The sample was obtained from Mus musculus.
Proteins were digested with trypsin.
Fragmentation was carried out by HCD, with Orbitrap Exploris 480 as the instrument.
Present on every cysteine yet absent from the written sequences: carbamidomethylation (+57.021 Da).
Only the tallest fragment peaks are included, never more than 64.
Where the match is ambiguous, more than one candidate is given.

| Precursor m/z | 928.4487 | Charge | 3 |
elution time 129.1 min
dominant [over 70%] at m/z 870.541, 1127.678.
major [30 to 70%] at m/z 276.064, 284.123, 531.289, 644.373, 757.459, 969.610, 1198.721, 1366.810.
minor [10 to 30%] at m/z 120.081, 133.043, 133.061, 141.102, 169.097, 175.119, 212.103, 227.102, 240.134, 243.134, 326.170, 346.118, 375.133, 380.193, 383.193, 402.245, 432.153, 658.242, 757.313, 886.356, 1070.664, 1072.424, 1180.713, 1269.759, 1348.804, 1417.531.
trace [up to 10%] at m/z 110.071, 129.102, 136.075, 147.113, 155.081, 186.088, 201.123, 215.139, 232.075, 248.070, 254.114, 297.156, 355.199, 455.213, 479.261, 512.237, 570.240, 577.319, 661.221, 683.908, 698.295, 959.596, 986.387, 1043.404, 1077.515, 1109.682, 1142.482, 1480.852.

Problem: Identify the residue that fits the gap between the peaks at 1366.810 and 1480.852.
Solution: The peaks are 114.042 apart, matching asparagine (N) with residue mass 114.043.

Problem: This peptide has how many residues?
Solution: Length: 26 residues.

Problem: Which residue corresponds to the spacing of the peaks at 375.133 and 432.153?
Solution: Observed difference: 57.020. Matching residue: glycine (G). Residue mass: 57.021.

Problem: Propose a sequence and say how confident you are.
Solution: DCVGPEVEN[+0.9840]ACANPAAGTVILLENLR
Match probability: 95%

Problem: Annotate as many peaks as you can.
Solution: y1 at 175.119 | y3 at 402.245 | y4 at 531.289 | y5 at 644.373 | y6 at 757.459 | y7 at 870.541 | y8 at 969.610 | y9 at 1070.664 | y10 at 1127.678 | y11 at 1198.721 | y12 at 1269.759 | y13 at 1366.810 | y13++ at 683.908 | y14 at 1480.852 | b2 at 276.064 | b3 at 375.133 | b4 at 432.153 | b6 at 658.242 | b7 at 757.313 | b8 at 886.356 | b10 at 1072.424 | b13 at 1417.531 | y10-H2O at 1109.682 | y11-H2O at 1180.713 | y13-H2O at 1348.804 | a2 at 248.070 | PA-CO internal at 141.102 | GP internal at 155.081 | PA internal at 169.097 | AN internal at 186.088 | TV internal at 201.123 | NP internal at 212.103 | LE-CO internal at 215.139 | PE internal at 227.102 | AC internal at 232.075 | PAA internal at 240.134 | LE internal at 243.134 | GPE internal at 284.123 | PAAG internal at 297.156 | PEV internal at 326.170 | CAN internal at 346.118 | VGPE internal at 383.193 | PEVE internal at 455.213 | PEVEN[+0.9840] internal at 570.240 | imm(C(cam)) at 133.043

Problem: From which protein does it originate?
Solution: Phosphoglycerate kinase 1 (Pgk1, P09411), residues 98 to 123.